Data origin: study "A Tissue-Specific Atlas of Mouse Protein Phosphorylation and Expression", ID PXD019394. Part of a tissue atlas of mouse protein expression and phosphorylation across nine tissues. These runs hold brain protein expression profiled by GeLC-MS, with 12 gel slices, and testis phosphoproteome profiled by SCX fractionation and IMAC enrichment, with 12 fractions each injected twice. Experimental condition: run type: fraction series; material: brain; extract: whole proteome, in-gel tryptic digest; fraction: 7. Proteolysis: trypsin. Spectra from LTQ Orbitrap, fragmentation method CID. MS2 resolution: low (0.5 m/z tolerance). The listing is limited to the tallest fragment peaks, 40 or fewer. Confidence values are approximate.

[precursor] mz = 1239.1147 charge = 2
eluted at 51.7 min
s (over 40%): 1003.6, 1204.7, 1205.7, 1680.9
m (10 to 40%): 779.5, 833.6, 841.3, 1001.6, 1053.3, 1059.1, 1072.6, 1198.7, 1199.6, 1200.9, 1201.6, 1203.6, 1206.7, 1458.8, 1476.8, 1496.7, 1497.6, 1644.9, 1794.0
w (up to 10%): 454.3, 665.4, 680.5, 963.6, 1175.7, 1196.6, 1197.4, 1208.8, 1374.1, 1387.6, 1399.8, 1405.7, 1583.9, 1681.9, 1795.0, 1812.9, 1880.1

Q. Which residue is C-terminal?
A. Arginine (R)

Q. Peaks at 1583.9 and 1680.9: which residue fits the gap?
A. The peaks are 97.0 apart, matching proline (P) with residue mass 97.1.

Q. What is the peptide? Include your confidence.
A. AAETVPDLPSPPTEAPAPASNTSTR (prob. 99%)

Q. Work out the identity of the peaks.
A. 454.3 (b5-H2O), 665.4 (y6), 779.5 (b8-H2O), 833.6 (y8), 841.3 (y17 2+), 963.6 (b10-H2O), 1001.6 (y10), 1003.6 (y20 2+), 1053.3 (y21 2+), 1072.6 (y11), 1175.7 (b12), 1201.6 (y12), 1203.6 (y24 2+), 1399.8 (y14), 1405.7 (b14), 1458.8 (b15-H2O), 1476.8 (b15), 1496.7 (y15), 1497.6 (y15 iso1), 1583.9 (y16), 1644.9 (b17), 1680.9 (y17), 1681.9 (y17 iso1), 1794.0 (y18), 1812.9 (b19)